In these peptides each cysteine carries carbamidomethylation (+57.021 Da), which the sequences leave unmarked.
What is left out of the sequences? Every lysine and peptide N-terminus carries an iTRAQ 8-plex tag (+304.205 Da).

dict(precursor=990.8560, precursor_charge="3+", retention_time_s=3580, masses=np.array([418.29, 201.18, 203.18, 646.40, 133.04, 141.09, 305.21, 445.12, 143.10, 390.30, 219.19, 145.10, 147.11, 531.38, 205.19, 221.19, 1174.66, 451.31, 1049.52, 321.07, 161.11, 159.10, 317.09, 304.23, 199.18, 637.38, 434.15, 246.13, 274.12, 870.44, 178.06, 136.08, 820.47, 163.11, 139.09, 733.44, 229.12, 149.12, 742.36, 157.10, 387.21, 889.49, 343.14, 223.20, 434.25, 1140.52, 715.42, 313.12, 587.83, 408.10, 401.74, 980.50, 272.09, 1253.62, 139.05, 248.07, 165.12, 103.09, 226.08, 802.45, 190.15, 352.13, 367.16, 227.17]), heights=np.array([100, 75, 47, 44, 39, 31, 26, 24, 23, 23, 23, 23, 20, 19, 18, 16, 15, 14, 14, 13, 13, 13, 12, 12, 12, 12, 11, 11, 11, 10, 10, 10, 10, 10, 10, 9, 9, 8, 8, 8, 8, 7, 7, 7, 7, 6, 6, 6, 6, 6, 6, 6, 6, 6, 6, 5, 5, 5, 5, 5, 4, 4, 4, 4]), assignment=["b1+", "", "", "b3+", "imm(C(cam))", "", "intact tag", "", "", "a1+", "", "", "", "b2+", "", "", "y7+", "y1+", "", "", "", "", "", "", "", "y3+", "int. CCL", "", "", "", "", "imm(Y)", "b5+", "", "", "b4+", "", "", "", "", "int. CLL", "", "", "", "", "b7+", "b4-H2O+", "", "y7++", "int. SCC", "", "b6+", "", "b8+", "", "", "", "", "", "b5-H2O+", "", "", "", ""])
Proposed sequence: ILDSSCCLLITTDAFYRGEK, probability 99%
Chemical formula: C116[13C]14H212N32[15N]2O40S2; Error: +0.3 ppm; Explained intensity: 40%; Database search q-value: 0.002; Source protein: Propionate--CoA ligase (Acss2, A0A8I6GJ11); Neutral mass: 2969.546 Da; Residues whose order the peaks leave open: L9-D13, A14-R17, G18-E19

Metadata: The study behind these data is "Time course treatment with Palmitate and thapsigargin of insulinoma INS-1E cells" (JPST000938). Sample: Rattus rattus. The peptides come from proteins digested with trypsin. Measured on LTQ Orbitrap Velos (HCD).